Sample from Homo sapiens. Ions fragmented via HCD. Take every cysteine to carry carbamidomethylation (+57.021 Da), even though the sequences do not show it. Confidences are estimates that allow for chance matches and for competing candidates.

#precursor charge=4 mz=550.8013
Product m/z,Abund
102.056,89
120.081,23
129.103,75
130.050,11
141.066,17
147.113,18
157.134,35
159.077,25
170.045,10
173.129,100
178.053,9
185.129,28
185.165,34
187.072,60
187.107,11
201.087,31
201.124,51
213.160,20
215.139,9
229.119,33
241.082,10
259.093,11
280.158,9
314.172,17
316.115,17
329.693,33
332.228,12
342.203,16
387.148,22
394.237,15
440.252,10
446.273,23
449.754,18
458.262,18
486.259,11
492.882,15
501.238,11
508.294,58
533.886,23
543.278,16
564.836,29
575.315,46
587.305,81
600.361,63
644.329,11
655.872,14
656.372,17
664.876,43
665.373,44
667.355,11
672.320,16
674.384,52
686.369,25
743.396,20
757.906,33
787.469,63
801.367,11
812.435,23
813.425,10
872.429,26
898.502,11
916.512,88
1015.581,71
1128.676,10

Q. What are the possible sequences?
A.
  SLKEEVGEEAIVELVENGKK, probability 99%

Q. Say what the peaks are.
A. 147.113 y1, 332.228 y3, 446.273 y4, 575.315 y5, 674.384 y6, 787.469 y7, 394.237 y7^2, 916.512 y8, 1015.581 y9, 508.294 y9^2, 564.836 y10^2, 600.361 y11^2, 664.876 y12^2, 757.906 y14^2, 667.355 y18^3, 201.124 b2, 458.262 b4, 587.305 b5, 686.369 b6, 743.396 b7, 129.103 y1-18, 656.372 y6-18, 898.502 y8-18, 449.754 y8-18^2, 655.872 y12-18^2, 440.252 b4-18, 173.129 a2, 157.134 int(AI-28), 159.077 int(GE-28), 185.129 int(AI), 185.165 int(IV-28), 187.072 int(GE), 201.087 int(EA), 213.160 int(IV), 229.119 int(EV), 241.082 int(EE-18), 259.093 int(EE), 314.172 int(EAI), 316.115 int(GEE), 342.203 int(IVE), 486.259 int(KEEV), 102.056 imm E, 665.373 y12^2 13C